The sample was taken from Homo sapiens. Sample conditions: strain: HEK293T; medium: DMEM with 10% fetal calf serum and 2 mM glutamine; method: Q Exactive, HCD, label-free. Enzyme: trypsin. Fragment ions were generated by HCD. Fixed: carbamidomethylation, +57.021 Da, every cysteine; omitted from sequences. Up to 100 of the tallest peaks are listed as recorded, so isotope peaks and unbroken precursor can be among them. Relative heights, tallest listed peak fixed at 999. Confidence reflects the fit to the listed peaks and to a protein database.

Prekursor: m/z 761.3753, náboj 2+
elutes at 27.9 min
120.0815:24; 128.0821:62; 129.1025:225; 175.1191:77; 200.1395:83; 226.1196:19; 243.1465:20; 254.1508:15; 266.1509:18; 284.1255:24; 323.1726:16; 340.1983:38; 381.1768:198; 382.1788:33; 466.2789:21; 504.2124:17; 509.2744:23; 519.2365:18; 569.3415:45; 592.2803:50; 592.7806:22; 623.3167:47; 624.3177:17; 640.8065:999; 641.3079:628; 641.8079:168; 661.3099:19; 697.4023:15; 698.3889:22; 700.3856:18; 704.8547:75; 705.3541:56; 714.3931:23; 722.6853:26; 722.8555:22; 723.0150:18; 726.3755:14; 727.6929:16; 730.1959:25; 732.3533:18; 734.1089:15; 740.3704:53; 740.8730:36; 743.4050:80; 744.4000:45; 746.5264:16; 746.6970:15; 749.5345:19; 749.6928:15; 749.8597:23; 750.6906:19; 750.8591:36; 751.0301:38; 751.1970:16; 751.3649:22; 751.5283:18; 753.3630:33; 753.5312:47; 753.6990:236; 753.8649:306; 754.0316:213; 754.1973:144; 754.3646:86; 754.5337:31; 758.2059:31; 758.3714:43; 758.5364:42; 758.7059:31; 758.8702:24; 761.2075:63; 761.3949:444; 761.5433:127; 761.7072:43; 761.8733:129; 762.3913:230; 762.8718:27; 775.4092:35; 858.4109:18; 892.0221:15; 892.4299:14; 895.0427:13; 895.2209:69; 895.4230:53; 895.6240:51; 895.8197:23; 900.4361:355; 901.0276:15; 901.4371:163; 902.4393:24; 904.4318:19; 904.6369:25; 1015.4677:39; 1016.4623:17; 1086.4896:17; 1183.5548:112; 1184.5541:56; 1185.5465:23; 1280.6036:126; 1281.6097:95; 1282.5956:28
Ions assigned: 640.8065 y13^2; 641.3079 y13^2 M+1; 900.4361 y9; 381.1768 int PPAD; 641.8079 y13^2 M+2; 901.4371 y9 M+1; 1280.6036 y13; 1183.5548 y12; 1281.6097 y13 M+1; 175.1191 y1; 704.8547 y14^2; 1184.5541 y12 M+1; 705.3541 y14^2 M+1; 592.2803 y12^2; 1015.4677 y10; 382.1788 int PPAD M+1; 902.4393 y9 M+2; 284.1255 int PAD; 592.7806 y12^2 M+1; 661.3099 y6; 266.1509 int PPA; 732.3533 y7; 519.2365 y4; 1016.4623 y10 M+1
Best match: (ac)-AKPPADPAAAASPCR, probability 99%
PTMs: acetylation on the N-terminus; Formula: C64H104N20O21S; Calculated mass: 1520.7406 Da; Precursor error: -3.0 ppm; Share of listed intensity explained: 45%; From protein: Egl nine homolog 1 (EGLN1, Q9GZT9); Location: 114-128; Species: Homo sapiens; Measured neutral mass: 1520.736 Da; Order not fixed by the main ion series: P4-A5, P7-A8, S12-C14